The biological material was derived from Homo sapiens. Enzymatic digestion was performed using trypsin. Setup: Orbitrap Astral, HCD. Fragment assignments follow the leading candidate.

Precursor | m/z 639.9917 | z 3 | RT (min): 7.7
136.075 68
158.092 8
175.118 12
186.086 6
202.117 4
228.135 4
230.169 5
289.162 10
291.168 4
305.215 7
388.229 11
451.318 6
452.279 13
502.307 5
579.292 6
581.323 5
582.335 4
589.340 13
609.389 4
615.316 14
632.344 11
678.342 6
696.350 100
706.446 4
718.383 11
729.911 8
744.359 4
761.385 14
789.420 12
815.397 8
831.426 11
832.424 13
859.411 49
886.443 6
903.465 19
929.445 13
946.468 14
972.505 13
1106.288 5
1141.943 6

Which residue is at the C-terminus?
Arginine, written R.

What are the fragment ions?
175.118,y1
289.162,y2
388.229,y3
632.344,y5
761.385,y6
832.424,y7
946.468,y8
452.279,b1
581.323,b2
696.350,b3
859.411,b4
972.505,b5
815.397,b11(2+)
158.092,y1-NH3
615.316,y5-NH3
744.359,y6-NH3
929.445,y8-NH3
678.342,b3-H2O
186.086,int(NA)
228.135,int(LN)
136.075,imm. Y
305.215,intact tag

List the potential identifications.
1. [TMTpro]-FEDYLNAESR[Deamidated]VNR	90%